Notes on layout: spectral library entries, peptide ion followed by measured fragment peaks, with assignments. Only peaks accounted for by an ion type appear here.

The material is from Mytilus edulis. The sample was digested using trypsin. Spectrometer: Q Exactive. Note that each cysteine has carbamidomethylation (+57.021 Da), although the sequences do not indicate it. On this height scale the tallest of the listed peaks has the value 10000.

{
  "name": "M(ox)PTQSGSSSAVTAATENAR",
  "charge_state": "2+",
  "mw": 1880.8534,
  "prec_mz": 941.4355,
  "peakList": [[175.118, 1429, "y(1)+"], [181.097, 1768, "b(2)-CH4SO+"], [245.094, 1892, "b(2)+"], [410.205, 1131, "b(4)-CH4SO+"], [489.243, 890, "y(4)+"], [590.290, 1918, "y(5)+"], [661.331, 4554, "y(6)+"], [732.360, 4817, "y(7)+"], [833.415, 10000, "y(8)+"], [909.433, 5139, "p-CH4SO++"], [932.476, 4497, "y(9)+"], [1003.521, 4308, "y(10)+"], [1090.546, 4020, "y(11)+"], [1177.567, 7118, "y(12)+"], [1264.604, 1444, "y(13)+"], [1321.637, 8104, "y(14)+"], [1408.671, 10000, "y(15)+"], [1536.729, 3827, "y(16)+"]]
}
Match confidence: 0.99

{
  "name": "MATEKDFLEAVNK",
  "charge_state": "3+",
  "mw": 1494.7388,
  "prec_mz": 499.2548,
  "peakList": [[104.053, 4244, "immonium M"], [120.081, 8145, "immonium F"], [129.102, 10000, "y(1)-H2O+"], [130.086, 2525, "y(1)-NH3+"], [147.112, 3133, "y(1)+"], [175.090, 3127, "a(2)+"], [203.084, 1127, "b(2)+"], [244.128, 1592, "y(2)-NH3+"], [261.156, 4299, "y(2)+"], [360.222, 1152, "y(3)+"], [413.248, 1163, "y(4)-H2O+"], [431.259, 1569, "y(4)+"], [532.289, 1117, "y(9)++"], [560.305, 2210, "y(5)+"], [935.476, 1610, "y(8)+"]]
}
Match confidence: 0.99